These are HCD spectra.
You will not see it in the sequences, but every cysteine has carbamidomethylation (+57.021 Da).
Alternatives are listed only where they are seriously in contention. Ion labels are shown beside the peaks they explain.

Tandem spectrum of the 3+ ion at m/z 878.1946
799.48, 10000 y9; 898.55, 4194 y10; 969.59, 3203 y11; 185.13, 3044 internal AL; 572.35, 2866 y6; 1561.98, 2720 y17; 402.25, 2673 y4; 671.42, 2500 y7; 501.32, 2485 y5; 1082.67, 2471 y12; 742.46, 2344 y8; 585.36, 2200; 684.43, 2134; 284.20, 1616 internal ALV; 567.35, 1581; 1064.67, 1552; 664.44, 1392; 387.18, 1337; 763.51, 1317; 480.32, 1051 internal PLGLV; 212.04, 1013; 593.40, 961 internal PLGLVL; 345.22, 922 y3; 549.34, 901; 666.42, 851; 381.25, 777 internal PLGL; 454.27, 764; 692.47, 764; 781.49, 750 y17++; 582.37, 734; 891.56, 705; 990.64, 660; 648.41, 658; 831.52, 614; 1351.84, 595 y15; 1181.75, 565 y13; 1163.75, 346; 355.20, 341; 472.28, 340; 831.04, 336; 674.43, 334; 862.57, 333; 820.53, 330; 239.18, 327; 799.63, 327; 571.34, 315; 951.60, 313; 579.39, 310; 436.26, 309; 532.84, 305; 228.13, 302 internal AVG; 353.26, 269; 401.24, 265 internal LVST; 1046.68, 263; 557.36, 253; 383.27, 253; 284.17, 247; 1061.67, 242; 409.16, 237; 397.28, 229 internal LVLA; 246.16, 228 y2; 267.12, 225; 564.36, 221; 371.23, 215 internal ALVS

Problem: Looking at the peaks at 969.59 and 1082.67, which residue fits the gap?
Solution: The residue mass of leucine or isoleucine (L/I) is 113.08, which matches the gap of 113.08.

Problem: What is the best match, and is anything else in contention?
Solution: GSSRALVSTLVPLGLVLAVGAVAVGVAR
Estimated confidence: fairly confident

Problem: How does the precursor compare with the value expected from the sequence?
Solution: The calculated m/z is 878.2006, so the error is -6.8 ppm.

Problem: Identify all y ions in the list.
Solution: y2, y3, y4, y5, y6, y7, y8, y9, y10, y11, y12, y13, y15 and y17.

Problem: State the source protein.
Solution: Polymeric immunoglobulin receptor (PIGR, P01833), residues 635 to 662.